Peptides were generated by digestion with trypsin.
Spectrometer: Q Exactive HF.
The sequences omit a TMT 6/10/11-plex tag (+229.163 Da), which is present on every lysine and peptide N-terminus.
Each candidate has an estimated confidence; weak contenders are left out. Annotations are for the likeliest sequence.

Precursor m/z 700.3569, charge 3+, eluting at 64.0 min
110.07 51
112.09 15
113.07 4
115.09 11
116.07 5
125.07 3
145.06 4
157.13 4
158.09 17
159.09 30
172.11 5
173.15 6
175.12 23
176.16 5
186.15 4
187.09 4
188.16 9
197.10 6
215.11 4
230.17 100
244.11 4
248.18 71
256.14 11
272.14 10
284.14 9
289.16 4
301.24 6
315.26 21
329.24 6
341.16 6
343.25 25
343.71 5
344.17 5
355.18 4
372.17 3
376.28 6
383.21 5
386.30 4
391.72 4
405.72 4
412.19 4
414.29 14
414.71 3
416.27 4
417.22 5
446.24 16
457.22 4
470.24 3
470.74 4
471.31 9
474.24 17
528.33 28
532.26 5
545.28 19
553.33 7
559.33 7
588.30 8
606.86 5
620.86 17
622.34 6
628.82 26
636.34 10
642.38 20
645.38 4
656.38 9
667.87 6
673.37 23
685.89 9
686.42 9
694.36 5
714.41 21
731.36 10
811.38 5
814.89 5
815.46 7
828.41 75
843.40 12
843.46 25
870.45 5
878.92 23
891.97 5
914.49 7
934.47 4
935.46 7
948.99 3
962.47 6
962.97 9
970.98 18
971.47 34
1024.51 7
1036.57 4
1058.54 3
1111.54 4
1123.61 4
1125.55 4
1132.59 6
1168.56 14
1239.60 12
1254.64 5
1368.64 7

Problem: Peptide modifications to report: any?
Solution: The answer is no.

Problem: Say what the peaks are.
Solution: 112.09 -> imm. R-NH3, 145.06 -> int. GS, 158.09 -> y1-NH3, 159.09 -> imm. W, 175.12 -> y1, 215.11 -> y2-NH3, 230.17 -> cleaved tag, 244.11 -> int. GW, 256.14 -> int. PW-CO, 272.14 -> y3-NH3, 284.14 -> int. PW, 289.16 -> y3, 315.26 -> a1, 343.25 -> b1, 355.18 -> int. PWA, 372.17 -> int. AGGW, 386.30 -> a2, 414.29 -> b2, 414.71 -> y9++, 417.22 -> y5, 457.22 -> y6-NH3, 471.31 -> b3, 474.24 -> y6, 528.33 -> b4, 545.28 -> y7, 628.82 -> y14++, 636.34 -> b11++, 686.42 -> a5, 694.36 -> parent-H2O+++, 714.41 -> b5, 731.36 -> y8, 811.38 -> y9-NH3, 814.89 -> y17++, 815.46 -> a6, 828.41 -> y9, 843.40 -> y18++, 843.46 -> b6, 878.92 -> y19++, 914.49 -> b7, 934.47 -> b18++, 1024.51 -> y11-NH3, 1058.54 -> b9, 1111.54 -> y12-NH3, 1168.56 -> y13-NH3, 1239.60 -> y14-NH3, 1254.64 -> b11-NH3, 1368.64 -> y15-NH3

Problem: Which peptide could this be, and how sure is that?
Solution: LAGGWEAGSGRPWAGGAGGR - 0.99

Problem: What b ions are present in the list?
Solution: b1, b2, b3, b4, b5, b6, b7, b9, b11 and b18.

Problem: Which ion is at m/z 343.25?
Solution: The ion at m/z 343.25 is b1, corresponding to the first residue (L), charge 1+.

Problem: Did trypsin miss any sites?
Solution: It has none.